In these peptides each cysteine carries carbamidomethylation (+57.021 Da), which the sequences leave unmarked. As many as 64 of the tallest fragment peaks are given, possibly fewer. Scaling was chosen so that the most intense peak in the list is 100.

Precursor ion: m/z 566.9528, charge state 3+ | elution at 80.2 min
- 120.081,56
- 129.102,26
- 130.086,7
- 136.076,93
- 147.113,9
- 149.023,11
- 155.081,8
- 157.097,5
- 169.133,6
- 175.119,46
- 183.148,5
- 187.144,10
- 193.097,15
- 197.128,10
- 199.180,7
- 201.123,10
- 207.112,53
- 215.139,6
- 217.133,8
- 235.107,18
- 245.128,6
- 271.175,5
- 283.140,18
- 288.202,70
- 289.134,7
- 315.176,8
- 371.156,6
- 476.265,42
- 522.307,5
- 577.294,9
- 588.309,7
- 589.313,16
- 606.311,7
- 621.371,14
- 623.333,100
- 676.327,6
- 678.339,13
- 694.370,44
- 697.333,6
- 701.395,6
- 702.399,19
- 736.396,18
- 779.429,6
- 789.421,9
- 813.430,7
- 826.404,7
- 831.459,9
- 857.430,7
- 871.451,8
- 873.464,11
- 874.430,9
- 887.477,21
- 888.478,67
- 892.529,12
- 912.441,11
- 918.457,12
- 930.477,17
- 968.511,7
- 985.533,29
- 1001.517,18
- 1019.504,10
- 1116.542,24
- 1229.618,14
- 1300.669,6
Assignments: 175.119 -> y(1) +R; 522.307 -> y(4) +YIA; 621.371 -> y(5) +V; 736.396 -> y(6) +D; 873.464 -> y(7) +H; 930.477 -> y(8) +G; 1001.517 -> y(9) +A; 1116.542 -> y(10) +D; 1229.618 -> y(11) +I; 1300.669 -> y(12) +A; 197.128 -> b(2) +VP; 826.404 -> b(9); 606.311 -> y(11)-18^2; 169.133 -> a(2); 371.156 -> PSN(deam)A internal; 136.076 -> Y immonium
Putative peptide: VPSN(deam)AIDAGHDVYIAR
Match confidence: fairly high
Next best: VPSNAIDAGHDVYIAR via the M+1 peak (very low)
Modified residues: deamidation on N4
Formula: C74H115N21O25
Monoisotopic mass: 1697.8373 Da
Precursor mass error: -0.4 ppm
Intensity explained: 26%
Cleavages seen: 11 of 15
Species: Schistosoma mansoni
Observed mass: 1697.837 Da
Residues the ladder does not order: V1-P2, S3-N4, Y13-A15

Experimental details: Organism: Schistosoma mansoni. Sample details: material: male posterior third (back end); time: adult, 45 days after mouse infection; sex: male. Proteolysis was carried out with trypsin.